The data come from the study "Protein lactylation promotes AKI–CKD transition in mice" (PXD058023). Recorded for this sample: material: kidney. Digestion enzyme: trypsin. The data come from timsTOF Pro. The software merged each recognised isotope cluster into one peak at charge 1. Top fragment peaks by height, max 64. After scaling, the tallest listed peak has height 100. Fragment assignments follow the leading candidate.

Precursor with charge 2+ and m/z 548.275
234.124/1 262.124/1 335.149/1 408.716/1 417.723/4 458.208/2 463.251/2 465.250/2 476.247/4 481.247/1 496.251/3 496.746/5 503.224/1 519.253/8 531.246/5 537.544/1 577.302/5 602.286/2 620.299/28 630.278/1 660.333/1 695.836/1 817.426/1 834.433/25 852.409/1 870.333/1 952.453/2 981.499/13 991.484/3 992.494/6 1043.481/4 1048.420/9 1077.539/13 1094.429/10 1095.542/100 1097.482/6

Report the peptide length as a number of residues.
8 residues in total.

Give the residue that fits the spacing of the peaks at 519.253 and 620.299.
The observed gap, 101.046, agrees with the residue mass of threonine (T), 101.048.

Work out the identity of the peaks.
519.253 y4
620.299 y5 +T
834.433 y6 +K[hydroxyisobutyryl]
417.723 y6 2+
981.499 y7 +F
476.247 b3 +NFK[hydroxyisobutyryl]
577.302 b4 +T
602.286 y5-H2O
408.716 y6-H2O 2+
660.333 b5-H2O
234.124 a2
1095.542 parent

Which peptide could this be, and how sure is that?
NFK[hydroxyisobutyryl]TTNER
Confidence: good
Other possibilities: nothing close